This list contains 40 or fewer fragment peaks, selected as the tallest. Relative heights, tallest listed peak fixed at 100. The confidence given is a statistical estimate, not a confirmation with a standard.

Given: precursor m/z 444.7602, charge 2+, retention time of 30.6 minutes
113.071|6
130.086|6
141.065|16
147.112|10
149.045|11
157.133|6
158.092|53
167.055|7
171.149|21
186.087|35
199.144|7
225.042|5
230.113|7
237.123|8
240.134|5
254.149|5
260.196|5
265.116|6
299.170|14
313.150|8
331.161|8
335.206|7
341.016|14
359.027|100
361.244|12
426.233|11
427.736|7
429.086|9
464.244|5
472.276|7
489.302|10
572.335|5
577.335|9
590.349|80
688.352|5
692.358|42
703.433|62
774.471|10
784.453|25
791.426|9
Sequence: NAITQTIK
Est. probability: 99%
Formula: C38H69N11O13
Calculated monoisotopic mass: 887.5076 Da
Precursor error: -2.0 ppm
Bond coverage: 7 of 7
Source protein: Hepatic triacylglycerol lipase (LIPC, P11150)
Species: Homo sapiens
Precursor neutral mass: 887.506 Da
Residues whose order the peaks leave open: none
Peak annotations:
  130.086 y1-17
  147.112 y1
  158.092 a2
  186.087 b2
  230.113 internal TQ
  260.196 y2
  299.170 b3
  313.150 internal TQT-18
  331.161 internal TQT
  361.244 y3
  472.276 y4-17
  489.302 y4
  572.335 y5-18
  590.349 y5
  703.433 y6
  774.471 y7

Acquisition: Origin (species): Homo sapiens. Which fragmentation method? HCD.